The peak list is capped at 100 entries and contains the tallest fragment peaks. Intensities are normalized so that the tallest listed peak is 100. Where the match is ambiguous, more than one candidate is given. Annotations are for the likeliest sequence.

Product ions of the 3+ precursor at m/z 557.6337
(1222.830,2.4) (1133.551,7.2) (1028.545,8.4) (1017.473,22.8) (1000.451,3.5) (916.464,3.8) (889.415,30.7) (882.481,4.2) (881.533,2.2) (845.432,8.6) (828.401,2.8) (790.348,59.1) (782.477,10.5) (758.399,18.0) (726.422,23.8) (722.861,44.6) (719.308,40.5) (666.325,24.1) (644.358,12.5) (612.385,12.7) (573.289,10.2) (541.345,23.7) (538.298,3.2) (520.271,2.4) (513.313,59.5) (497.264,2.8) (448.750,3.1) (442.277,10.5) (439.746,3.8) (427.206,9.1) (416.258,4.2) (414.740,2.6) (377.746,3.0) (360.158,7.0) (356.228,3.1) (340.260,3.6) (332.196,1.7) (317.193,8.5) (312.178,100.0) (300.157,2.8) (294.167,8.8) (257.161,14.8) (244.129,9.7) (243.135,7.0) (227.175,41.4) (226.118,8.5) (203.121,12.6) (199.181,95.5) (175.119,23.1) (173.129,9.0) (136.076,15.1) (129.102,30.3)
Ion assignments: imm. Y 136.08 | y1 175.12 | a2 199.18 | b2 227.18 | DK internal 244.13 | KQ internal 257.16 | y2-H2O 294.17 | LAD internal 300.16 | y2 312.18 | b3 340.26 | KQV internal 356.23 | y5^2 360.16 | y3 427.21 | y9^2 573.29 | y11^2 666.33 | y5 719.31 | y12^2 722.86 | b7 782.48 | y6 790.35 | y7 889.42 | y8-NH3 1000.45 | y8 1017.47
Interpretation: LLLADKQVAYEDHR - 99%
Modified residues: none
Elemental formula: C74H119N21O23
Precursor error: +0.3 ppm
Share of listed intensity explained: 66%
Bonds covered: 10 of 13
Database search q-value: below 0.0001
Taxon: Caenorhabditis elegans

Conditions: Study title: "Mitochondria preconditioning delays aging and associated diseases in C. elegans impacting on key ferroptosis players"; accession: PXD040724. Biological source: Caenorhabditis elegans. Recorded for this sample: material: whole worms; extract: tryptic digest of worm lysate. Proteins were subjected to digestion with trypsin. The measurements were made on Q Exactive.